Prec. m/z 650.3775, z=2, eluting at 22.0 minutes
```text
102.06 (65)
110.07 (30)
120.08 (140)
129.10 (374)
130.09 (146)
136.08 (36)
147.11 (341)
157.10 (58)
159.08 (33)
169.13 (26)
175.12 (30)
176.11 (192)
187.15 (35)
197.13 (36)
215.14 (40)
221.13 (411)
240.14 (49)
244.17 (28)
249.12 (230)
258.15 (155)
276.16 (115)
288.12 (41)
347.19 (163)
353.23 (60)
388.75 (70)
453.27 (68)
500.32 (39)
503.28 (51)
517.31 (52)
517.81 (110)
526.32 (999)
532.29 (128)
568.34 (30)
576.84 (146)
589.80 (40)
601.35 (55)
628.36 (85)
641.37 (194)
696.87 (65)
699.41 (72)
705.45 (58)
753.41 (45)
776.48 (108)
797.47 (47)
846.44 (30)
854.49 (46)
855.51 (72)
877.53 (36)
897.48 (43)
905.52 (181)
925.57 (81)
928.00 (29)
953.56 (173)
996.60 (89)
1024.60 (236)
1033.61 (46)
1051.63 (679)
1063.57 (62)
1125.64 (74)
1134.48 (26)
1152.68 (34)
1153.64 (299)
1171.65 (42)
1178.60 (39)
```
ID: FTPVRPVGVAEK
Match confidence: very high, 99%
Other possibilities: none found
Modified residues: none; Molecular formula: C60H98N16O16; Theoretical neutral mass: 1298.7347 Da; Error: +4.4 ppm; Cleavages seen: 9 of 11; Source protein: 4Fe-4S ferredoxin-type, iron-sulphur binding domain protein (DEACI_1723, A0A8S0X0I1); Protein positions: 155-166; Peptide ends: one end was not made by the enzyme; Order not fixed by the main ion series: P3-V4, P6-V7
Peak identities: 102.06 is E immonium, 120.08 is F immonium, 129.10 is y1-18, 130.09 is y1-17, 147.11 is y1, 157.10 is internal VG, 169.13 is internal PV-28, 197.13 is internal PV, 221.13 is a2, 249.12 is b2, 258.15 is y2-18, 276.16 is y2, 347.19 is y3, 503.28 is y5, 517.31 is y10-18^2+, 517.81 is y10-17^2+, 526.32 is y10^2+, 568.34 is y11-17^2+, 576.84 is y11^2+, 601.35 is b5, 641.37 is parent-18^2+, 699.41 is y7, 797.47 is b7, 854.49 is b8, 855.51 is y8, 925.57 is a9, 953.56 is b9, 996.60 is a10, 1024.60 is b10, 1051.63 is y10, 1152.68 is y11, 1153.64 is b11

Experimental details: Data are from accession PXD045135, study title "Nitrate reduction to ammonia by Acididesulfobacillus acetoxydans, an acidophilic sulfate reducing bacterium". The sample is from Acididesulfobacillus acetoxydans. Sample details: strain: DSM 29876; material: cells; medium: anoxic basal medium with glycerol and yeast extract; time: mid-exponential phase; treatment: nitrate as electron acceptor (20 mM nitrate). Peptides were produced with trypsin as the protease. Data were collected with HCD fragmentation on Orbitrap Exploris 480.